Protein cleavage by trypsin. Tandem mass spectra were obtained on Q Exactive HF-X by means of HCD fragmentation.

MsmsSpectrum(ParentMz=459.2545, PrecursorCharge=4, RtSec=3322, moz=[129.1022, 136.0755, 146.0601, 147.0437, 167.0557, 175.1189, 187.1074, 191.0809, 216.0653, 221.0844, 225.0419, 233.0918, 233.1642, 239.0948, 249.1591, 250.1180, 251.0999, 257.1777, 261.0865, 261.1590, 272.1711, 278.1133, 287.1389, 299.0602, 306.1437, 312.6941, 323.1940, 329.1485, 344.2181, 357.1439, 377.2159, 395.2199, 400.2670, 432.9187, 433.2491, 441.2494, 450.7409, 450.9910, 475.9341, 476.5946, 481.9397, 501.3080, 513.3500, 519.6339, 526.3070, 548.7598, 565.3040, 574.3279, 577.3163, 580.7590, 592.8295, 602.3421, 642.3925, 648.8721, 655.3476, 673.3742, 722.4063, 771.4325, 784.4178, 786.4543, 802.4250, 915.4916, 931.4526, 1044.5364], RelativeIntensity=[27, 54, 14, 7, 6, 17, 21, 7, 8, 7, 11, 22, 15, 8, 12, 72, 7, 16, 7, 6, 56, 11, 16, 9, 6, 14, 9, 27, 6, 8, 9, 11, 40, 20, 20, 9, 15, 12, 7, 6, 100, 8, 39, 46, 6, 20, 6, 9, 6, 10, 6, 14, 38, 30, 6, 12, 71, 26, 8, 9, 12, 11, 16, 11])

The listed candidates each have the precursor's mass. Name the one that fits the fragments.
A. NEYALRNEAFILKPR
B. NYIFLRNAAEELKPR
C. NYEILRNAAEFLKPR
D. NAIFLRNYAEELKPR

NYIFLRNAAEELKPR, option B. Matching the b and y ions to the spectrum gives 5 for A, 14 for B, 8 for C and 7 for D.

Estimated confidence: 0.99
Annotated peaks:
136.08	imm(Y)
175.12	y1
233.16	internal IF-CO
250.12	a2
257.18	y4++
261.09	b2-NH3
261.16	internal IF
272.17	y2
278.11	b2
312.69	y5-H2O++
377.22	y6-H2O++
395.22	y10+++
400.27	y3
432.92	y11+++
433.25	y11+++ M+1
481.94	y12+++
513.35	y4
519.63	y13+++
642.39	y5
648.87	y11++
722.41	y12++
771.43	y6